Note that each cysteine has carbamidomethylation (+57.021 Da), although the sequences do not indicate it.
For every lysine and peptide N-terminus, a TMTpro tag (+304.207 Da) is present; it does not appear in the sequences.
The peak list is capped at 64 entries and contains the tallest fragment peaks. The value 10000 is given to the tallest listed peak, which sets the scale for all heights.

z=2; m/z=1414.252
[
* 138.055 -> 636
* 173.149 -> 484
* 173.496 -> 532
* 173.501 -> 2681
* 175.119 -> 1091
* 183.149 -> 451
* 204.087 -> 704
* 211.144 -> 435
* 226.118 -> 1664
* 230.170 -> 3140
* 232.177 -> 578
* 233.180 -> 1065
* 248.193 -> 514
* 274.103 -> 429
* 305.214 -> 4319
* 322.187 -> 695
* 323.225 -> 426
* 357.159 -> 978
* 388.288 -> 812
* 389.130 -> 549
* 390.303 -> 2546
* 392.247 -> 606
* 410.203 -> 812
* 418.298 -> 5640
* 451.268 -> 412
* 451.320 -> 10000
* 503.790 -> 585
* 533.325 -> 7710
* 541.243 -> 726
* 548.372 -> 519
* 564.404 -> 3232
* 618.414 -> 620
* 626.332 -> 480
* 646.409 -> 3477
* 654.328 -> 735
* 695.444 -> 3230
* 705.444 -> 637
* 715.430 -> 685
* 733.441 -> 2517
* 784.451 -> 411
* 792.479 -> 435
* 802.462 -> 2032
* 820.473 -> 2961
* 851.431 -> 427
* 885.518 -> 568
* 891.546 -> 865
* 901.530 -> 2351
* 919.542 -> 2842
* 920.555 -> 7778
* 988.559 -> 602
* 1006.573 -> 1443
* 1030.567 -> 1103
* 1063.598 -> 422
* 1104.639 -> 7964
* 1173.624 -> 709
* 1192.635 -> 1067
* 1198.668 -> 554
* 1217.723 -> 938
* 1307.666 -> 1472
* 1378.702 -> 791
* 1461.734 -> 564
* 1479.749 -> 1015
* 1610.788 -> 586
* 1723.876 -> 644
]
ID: LDLSSVSGEDATMLPSPQMLK 99%
Modifications: only the fixed ones
Formula: C110[13C]14H209N25[15N]4O40S2
Theoretical neutral mass: 2826.5004 Da
Intensity explained: 82%
Protein: Phosphoinositide phospholipase C (Plch2, A0A8I6GLE1)
Location: 586-606
Precursor neutral mass: 2826.489 Da
Residues whose order the peaks leave open: P15-S16, P17-Q18
Marked peaks:
| m/z | ion |
|---|---|
| 183.149 | int. LP-CO |
| 211.144 | int. LP |
| 226.118 | int. PQ |
| 274.103 | int. SGE |
| 305.214 | tag ion |
| 357.159 | int. PQM |
| 389.130 | int. SGED |
| 390.303 | a1 |
| 410.203 | int. PSPQ |
| 418.298 | b1 |
| 451.320 | y1 |
| 533.325 | b2 |
| 541.243 | int. PSPQM |
| 564.404 | y2 |
| 618.414 | a3 |
| 646.409 | b3 |
| 654.328 | int. PSPQML |
| 695.444 | y3 |
| 705.444 | a4 |
| 715.430 | b4-H2O |
| 733.441 | b4 |
| 792.479 | a5 |
| 802.462 | b5-H2O |
| 820.473 | b5 |
| 891.546 | a6 |
| 901.530 | b6-H2O |
| 919.542 | b6 |
| 920.555 | y5 |
| 988.559 | b7-H2O |
| 1006.573 | b7 |
| 1063.598 | b8 |
| 1104.639 | y7 |
| 1192.635 | b9 |
| 1217.723 | y8 |
| 1307.666 | b10 |
| 1378.702 | b11 |
| 1461.734 | b12-H2O |
| 1479.749 | b12 |
| 1610.788 | b13 |
| 1723.876 | b14 |

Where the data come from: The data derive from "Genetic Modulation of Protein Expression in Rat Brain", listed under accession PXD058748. The sample derives from Rattus norvegicus. Recorded for this sample: material: whole brain. enzyme=trypsin. MS instrument: Orbitrap Fusion | fragmentation: HCD.